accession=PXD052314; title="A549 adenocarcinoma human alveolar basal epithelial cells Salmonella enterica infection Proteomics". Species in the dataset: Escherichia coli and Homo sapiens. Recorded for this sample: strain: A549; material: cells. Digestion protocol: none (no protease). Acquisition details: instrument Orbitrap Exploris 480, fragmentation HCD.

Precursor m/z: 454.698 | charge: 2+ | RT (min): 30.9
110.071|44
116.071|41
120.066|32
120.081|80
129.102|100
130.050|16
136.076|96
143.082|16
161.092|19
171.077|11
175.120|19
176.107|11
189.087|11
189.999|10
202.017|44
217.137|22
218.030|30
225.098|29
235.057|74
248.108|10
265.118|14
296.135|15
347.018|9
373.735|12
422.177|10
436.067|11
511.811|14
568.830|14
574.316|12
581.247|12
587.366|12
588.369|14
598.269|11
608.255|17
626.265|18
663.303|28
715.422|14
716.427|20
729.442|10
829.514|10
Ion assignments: y1 = 120.07 | b2 = 225.10 | b3 = 296.14 | b6 = 626.27 | y2-H2O = 265.12 | b5-H2O = 422.18 | b6-H2O = 608.26 | a6 = 598.27 | immonium H = 110.07 | immonium Y = 136.08
Suggested sequence: SHAGSWYT
Probability correct: 99%
Mods: none; Elemental formula: C41H53N11O13; Monoisotopic mass: 907.3824 Da; Explained intensity: 29%; Bonds covered: 4 of 7; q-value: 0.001; Source protein: Protein MEMO1 (MEMO1, Q9Y316); Species: Homo sapiens; Neutral mass: 907.381 Da